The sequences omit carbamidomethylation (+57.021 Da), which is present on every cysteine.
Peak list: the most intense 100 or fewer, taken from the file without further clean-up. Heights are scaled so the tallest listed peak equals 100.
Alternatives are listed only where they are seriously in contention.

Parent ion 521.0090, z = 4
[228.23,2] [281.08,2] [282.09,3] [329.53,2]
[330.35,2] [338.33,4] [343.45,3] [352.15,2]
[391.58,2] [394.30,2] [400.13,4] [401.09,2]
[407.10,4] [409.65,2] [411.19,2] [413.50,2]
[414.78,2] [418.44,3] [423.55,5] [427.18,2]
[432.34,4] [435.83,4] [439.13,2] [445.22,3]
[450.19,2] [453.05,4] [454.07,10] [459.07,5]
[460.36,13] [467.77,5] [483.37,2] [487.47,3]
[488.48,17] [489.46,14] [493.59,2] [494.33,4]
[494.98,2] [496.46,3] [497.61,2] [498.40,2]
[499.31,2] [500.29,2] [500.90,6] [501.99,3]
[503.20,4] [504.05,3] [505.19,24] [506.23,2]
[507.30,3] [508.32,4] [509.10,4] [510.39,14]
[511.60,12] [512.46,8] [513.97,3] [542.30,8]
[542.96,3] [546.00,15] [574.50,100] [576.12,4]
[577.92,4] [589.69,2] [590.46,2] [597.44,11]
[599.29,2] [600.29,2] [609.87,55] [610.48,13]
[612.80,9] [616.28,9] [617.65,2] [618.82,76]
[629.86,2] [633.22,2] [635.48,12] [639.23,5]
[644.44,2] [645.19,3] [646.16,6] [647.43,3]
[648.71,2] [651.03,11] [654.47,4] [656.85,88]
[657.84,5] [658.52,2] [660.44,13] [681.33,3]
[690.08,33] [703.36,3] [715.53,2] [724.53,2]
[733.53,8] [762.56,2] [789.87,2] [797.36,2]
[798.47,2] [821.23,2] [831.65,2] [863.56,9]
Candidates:
#1 INKM[Oxidation]LSCAGADRLQQGM[Oxidation]R - very strong
Mods: oxidation on M4 and oxidation on M17; Error: +4.5 ppm; Cleavages seen: 10 of 17; Protein: Large ribosomal subunit protein uL16 (RPL10, P41805); Taxon: Saccharomyces cerevisiae; Observed mass: 2080.007 Da; Residues the ladder does not order: K3-L5, D11-L13, Q15-R18
Annotation:
b2+: 228.23
y12+++: 460.36
y4+: 507.30
y8++: 510.39
y9++: 546.00
y10++: 574.50
y11++: 609.87
b5+: 616.28
y16+++: 618.82
y5+: 635.48
y17+++: 656.85
y12++: 690.08
y13++: 733.53
b7+ or y15++: 863.56

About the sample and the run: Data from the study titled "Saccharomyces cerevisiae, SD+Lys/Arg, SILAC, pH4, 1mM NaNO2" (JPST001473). In terms of species, the sample is from Saccharomyces cerevisiae. Recorded for this sample: material: whole cells; medium: SD medium pH 4.0 with arginine and lysine; time: 1 h; extract: SDS-PAGE gel slice, trypsin digest; silac mix: light untreated control and heavy 1 mM NaNO2. Peptides were generated by digestion with trypsin. Fragmentation: CID; instrument: LTQ Orbitrap. Fragment m/z values are accurate only to about 0.5.